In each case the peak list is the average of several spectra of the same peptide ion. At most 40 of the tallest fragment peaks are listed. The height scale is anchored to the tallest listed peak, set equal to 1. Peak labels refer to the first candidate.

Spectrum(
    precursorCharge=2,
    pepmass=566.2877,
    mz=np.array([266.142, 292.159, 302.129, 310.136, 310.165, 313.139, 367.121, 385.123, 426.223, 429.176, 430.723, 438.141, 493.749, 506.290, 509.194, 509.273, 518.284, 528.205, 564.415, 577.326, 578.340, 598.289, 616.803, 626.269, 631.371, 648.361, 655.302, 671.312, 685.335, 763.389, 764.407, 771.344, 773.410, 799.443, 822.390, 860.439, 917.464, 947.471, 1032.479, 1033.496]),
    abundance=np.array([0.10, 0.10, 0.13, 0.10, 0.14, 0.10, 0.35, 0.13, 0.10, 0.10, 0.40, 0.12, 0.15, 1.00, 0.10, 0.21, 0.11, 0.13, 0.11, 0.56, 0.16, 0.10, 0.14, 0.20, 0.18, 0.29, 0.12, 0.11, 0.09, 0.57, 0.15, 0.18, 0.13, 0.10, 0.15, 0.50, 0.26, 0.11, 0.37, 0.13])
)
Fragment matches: 506.290: y4; 577.326: y5; 648.361: y6; 763.389: y7; 860.439: y8; 430.723: y8^2+; 917.464: y9; 1032.479: y10; 626.269: b7; 822.390: b9; 292.159: y2-H2O; 1033.496: y10 isotope
Call: VN[Deamidated]GPDAAPVYK
Confidence: near certain
Modifications: deamidation on N2 | Elemental formula: C51H78N12O17 | Matched intensity: 55% | Bond coverage: 8 of 10

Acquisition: Sampled organism(s): Zea mays. Fragmentation type: CID.